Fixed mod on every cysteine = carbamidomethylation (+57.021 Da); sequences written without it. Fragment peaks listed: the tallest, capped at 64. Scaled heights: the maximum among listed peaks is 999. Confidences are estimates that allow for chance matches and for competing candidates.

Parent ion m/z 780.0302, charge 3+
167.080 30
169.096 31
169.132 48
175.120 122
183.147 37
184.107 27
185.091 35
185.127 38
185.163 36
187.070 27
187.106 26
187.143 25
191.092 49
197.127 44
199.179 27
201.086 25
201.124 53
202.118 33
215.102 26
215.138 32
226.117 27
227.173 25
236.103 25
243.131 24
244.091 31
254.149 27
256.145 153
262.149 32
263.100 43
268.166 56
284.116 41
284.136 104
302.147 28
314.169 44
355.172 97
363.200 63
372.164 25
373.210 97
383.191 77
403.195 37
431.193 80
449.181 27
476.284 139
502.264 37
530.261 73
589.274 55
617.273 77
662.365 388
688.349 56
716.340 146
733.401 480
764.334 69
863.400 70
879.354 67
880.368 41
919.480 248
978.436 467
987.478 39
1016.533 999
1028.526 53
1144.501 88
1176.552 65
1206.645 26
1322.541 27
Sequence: VPADFWFDPSCPWAWLTSR, confident
Mods: only the fixed ones
Theoretical neutral mass: 2337.0677 Da
Backbone bonds with an ion: 16 of 18
From protein: DSBA-like thioredoxin domain protein (SRIMR7_26945, A0ABY3Z649)
Residues: 13-31
Organism: Streptomyces rimosus
Ion assignments: 175.12: y1, 262.15: y2, 363.20: y3, 476.28: y4, 662.37: y5, 733.40: y6, 919.48: y7, 1016.53: y8, 1176.55: y9, 197.13: b2, 268.17: b3, 383.19: b4, 530.26: b5, 716.34: b6, 863.40: b7, 978.44: b8, 1322.54: b11, 1144.50: b10-H2O, 169.13: a2, 502.26: a5, 688.35: a6, 167.08: int(PS-H2O), 169.10: int(PA), 185.09: int(PS), 187.07: int(AD), 187.14: int(LT-CO), 215.14: int(LT), 263.10: int(DF), 431.19: int(PADF), 449.18: int(DFW), 617.27: int(PADFW)

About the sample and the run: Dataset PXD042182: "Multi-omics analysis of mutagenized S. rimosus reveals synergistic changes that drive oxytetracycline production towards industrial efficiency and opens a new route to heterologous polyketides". The sample material stems from Streptomyces rimosus subsp. rimosus. Sample conditions: material: cells. Protease: trypsin. Mass spectrometer used: Q Exactive HF. These are deconvoluted peaks, so an ion of higher charge, the precursor included, can appear at its 1+ m/z.